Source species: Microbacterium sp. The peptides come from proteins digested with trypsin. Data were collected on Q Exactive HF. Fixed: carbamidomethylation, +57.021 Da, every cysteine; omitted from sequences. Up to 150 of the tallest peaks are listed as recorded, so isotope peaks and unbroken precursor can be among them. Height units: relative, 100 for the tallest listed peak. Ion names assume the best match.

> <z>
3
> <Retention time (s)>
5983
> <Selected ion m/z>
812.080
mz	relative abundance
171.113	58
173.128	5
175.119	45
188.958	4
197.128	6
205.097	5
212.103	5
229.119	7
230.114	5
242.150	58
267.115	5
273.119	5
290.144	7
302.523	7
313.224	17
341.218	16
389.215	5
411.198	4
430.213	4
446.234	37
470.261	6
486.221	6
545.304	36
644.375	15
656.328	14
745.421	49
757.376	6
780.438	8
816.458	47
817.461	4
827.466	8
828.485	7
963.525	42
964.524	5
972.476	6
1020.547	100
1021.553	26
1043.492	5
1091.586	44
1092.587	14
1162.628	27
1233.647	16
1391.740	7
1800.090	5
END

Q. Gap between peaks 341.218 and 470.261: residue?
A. The separation is 129.043, consistent with glutamate (E) at residue mass 129.043.

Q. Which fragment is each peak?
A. 1020.547: y(10), 171.113: b(2), 242.150: b(3), 745.421: y(7), 816.458: y(8), 175.119: y(1), 1091.586: y(11), 963.525: y(9), 446.234: y(4), 545.304: y(5), 1162.628: y(12), 1021.553: y(10)+i, 313.224: a(4), 341.218: b(4), 1233.647: y(13), 644.375: y(6), 1092.587: y(11)+i, 656.328: b(7), 290.144: y(2), 229.119: int(VE), 1391.740: y(15), 470.261: b(5), 972.476: b(11), 757.376: b(8), 212.103: int(AAS-H2O), 230.114: int(AAS), 389.215: y(3), 964.524: y(9)+i, 273.119: y(2)-NH3, 1043.492: b(12), 205.097: int(GF), 817.461: y(8)+i

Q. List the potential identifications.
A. AVAVEDATSGAASAAAAGFATVVGVDR - almost certain

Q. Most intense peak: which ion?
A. At m/z 1020.547: y(10), corresponding to the last 10 residues (GFATVVGVDR), charge 1+.

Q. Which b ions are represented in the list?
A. b2, b3, b4, b5, b7, b8, b11 and b12.